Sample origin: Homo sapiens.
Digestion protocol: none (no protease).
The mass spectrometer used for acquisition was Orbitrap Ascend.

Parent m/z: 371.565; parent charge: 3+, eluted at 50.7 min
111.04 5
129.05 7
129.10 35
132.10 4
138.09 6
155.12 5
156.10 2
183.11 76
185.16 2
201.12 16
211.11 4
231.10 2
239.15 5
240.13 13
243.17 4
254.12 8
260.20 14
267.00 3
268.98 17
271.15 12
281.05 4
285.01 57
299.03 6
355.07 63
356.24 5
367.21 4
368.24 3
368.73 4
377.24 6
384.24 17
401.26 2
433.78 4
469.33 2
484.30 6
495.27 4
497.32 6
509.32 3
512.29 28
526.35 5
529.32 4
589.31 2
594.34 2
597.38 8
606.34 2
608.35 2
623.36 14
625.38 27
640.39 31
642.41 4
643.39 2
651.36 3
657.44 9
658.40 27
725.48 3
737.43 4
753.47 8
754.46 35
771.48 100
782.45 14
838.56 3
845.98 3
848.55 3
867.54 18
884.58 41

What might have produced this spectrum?
EVINRIQKL
Est. probability: 0.99

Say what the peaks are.
y1 132.10 | y2 260.20 | y5 657.44 | y6 771.48 | y7 884.58 | y2-NH3 243.17 | y6-NH3 754.46 | y7-NH3 867.54 | b2-H2O 211.11 | b5-H2O 594.34 | a2 201.12 | int(INR) 384.24 | int(INRI) 497.32 | int(NRIQ) 512.29 | int(RIQK) 526.35

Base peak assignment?
m/z 771.48 is labelled y6, which refers to the last 6 residues (NRIQKL), charge 1+.

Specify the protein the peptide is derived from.
Isoleucine--tRNA ligase, cytoplasmic (IARS1, P41252), residues 989 to 997.